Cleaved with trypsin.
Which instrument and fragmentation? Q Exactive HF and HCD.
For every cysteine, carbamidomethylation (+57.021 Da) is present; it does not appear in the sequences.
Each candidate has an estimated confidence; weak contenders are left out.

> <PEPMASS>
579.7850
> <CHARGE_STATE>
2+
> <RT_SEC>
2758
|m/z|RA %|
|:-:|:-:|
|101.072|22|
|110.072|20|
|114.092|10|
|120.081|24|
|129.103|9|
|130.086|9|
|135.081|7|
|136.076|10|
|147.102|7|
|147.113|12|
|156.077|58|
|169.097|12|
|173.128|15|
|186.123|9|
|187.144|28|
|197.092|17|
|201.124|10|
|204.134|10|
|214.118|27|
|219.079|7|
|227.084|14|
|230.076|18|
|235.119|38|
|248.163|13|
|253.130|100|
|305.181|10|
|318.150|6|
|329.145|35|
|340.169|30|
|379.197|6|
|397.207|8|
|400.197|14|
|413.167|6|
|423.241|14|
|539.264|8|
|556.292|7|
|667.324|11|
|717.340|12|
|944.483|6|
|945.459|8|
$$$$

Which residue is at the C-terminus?
It is histidine (H).

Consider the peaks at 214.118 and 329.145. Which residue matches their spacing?
Here the gap is 115.027, a match for aspartate (D) with its residue mass of 115.027.

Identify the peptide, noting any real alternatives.
VNDLSMVFPH (confidence 0.99)

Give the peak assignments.
156.077 y1
253.130 y2
400.197 y3
717.340 y6
945.459 y8
214.118 b2
329.145 b3
235.119 y2-H2O
197.092 b2-NH3
186.123 a2
173.128 internal LS-CO
201.124 internal LS
219.079 internal SM
230.076 internal ND
318.150 internal SMV
110.072 imm. H
120.081 imm. F

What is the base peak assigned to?
The peak at m/z 253.130 is y2: the last 2 residues (PH), charge 1+.